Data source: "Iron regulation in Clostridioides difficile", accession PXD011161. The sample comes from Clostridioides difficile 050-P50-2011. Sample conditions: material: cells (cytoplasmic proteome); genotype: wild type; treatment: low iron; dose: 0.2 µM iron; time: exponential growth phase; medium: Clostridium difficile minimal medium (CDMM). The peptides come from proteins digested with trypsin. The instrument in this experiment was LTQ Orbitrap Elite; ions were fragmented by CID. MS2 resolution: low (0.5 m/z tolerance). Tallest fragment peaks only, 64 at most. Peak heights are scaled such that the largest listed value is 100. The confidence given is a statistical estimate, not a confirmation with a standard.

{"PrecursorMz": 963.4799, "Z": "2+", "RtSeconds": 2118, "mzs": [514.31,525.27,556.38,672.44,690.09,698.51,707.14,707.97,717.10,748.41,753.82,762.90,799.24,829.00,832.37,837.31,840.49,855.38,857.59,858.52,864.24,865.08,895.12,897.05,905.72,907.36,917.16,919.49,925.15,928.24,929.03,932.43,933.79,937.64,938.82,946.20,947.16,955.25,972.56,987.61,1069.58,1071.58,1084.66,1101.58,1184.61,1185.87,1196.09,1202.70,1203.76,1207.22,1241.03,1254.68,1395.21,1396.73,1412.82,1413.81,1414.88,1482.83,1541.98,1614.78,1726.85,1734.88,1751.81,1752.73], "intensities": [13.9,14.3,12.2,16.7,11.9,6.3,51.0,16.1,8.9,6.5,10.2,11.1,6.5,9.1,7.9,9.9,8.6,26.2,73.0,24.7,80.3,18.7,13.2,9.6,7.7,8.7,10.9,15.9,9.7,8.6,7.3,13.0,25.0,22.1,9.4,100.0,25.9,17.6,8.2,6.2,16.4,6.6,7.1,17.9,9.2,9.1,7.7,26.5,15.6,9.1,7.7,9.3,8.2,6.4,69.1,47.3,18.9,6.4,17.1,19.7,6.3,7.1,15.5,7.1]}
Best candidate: AQANEPLTEDGKFVNHR
Certainty: 0.99
Formula: C82H128N26O28; Precursor mass error: +3.2 ppm; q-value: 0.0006; From protein: DNA-directed RNA polymerase subunit beta (rpoB, Q18CF1); Protein positions: 595-611; Neutral mass: 1924.945 Da
Fragment ions: b5 514.31, y4 525.27, y5 672.44, y12++ 707.14, y7-NH3 840.49, y7 857.59, y7 isotope 858.52, y15++ 864.24, y16++ 928.24, y8 972.56, b10 1069.58, y9-NH3 1084.66, y9 1101.58, y10-H2O 1184.61, y10 1202.70, y10 isotope 1203.76, b12 1254.68, y12 1412.82, y12 isotope 1413.81, b14-H2O 1482.83, y13 1541.98, b15 1614.78, y15 1726.85, b16-NH3 1734.88, b16 1751.81, b16 isotope 1752.73